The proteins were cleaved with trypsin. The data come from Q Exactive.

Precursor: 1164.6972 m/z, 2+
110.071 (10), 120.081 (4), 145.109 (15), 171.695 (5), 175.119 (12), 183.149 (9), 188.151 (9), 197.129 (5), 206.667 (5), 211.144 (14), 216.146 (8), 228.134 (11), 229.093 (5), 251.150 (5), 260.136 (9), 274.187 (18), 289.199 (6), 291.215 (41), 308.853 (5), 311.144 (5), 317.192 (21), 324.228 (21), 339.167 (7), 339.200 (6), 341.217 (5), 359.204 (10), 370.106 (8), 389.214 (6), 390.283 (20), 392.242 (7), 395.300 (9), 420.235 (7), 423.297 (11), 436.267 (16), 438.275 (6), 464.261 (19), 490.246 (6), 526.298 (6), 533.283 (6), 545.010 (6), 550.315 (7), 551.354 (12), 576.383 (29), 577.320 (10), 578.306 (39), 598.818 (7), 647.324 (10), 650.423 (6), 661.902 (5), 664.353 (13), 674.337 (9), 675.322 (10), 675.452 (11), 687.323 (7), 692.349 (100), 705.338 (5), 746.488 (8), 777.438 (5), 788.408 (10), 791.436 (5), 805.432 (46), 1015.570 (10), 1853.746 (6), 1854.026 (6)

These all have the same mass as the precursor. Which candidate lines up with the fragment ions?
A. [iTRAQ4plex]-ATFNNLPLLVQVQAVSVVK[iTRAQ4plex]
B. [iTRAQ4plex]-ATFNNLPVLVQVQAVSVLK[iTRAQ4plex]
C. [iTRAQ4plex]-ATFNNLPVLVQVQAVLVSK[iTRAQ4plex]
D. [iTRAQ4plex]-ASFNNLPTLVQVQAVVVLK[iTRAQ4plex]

The answer is A. Matched ions (b and y): 12 for A, 7 for B, 7 for C and 2 for D.

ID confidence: 99%
Identified fragments: y(1) (291.215), y(2) (390.283), y(4) (576.383), y(5) (675.452), y(6) (746.488), b(1) (216.146), b(2) (317.192), b(3) (464.261), b(4) (578.306), b(5) (692.349), b(6) (805.432), b(8) (1015.570), y(1)-NH3 (274.187), b(5)-H2O (674.337), b(5)-NH3 (675.322), b(6)-NH3 (788.408), a(1) (188.151), a(2) (289.199), a(3) (436.267), a(5) (664.353), a(6) (777.438), internal LP-CO (183.149), internal LP (211.144), internal NL (228.134), internal NN (229.093), internal LPL (324.228), internal LVQ (341.217), internal PLLV (423.297), internal PLLVQ (551.354), internal PLLVQV (650.423), immonium F (120.081), intact tag (145.109)